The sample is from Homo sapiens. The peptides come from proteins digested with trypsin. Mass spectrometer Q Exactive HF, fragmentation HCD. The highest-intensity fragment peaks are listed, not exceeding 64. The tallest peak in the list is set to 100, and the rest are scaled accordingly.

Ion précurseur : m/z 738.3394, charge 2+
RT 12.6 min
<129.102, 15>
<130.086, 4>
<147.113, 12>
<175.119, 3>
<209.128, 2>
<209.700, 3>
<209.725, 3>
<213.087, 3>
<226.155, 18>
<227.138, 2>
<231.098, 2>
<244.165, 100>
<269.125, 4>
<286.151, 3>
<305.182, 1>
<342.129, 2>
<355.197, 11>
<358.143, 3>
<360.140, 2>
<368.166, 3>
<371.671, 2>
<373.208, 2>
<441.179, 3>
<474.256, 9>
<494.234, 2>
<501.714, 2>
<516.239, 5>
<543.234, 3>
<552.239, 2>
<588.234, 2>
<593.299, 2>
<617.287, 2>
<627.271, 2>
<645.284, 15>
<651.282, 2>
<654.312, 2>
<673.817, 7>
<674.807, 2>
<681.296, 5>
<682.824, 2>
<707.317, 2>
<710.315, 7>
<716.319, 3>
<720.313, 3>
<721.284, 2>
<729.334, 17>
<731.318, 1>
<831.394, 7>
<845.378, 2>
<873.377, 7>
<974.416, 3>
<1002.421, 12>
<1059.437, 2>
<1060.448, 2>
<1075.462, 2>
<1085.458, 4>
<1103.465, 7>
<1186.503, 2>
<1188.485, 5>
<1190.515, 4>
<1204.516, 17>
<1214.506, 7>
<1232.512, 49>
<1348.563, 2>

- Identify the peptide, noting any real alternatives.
  ERTEEPMETEPK
Est. probability: 99%
Next best: none close

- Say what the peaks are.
  - y1, 147.113
- y2, 244.165
- y3, 373.208
- y4, 474.256
- y7, 831.394
- y10, 1190.515
- y11^2+, 673.817
- b2, 286.151
- b4, 516.239
- b5, 645.284
- b6^2+, 371.671
- b7, 873.377
- b8, 1002.421
- b8^2+, 501.714
- b9, 1103.465
- b9^2+, 552.239
- b10, 1232.512
- y1-18, 129.102
- y1-17, 130.086
- y2-18, 226.155
- y2-17, 227.138
- y3-18, 355.197
- b2-17, 269.125
- b5-18, 627.271
- b9-18, 1085.458
- b9-18^2+, 543.234
- b10-18, 1214.506
- a5, 617.287
- a7, 845.378
- a10, 1204.516
- prec-18^2+, 729.334
- internal TE-18, 213.087
- internal TE, 231.098
- internal TEE-18, 342.129
- internal EPM, 358.143
- internal TEE, 360.140
- internal PMETE, 588.234

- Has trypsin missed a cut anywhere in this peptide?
  Yes; the enzyme missed 1, after R2.

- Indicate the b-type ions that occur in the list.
  b2, b4, b5, b6, b7, b8, b9 and b10.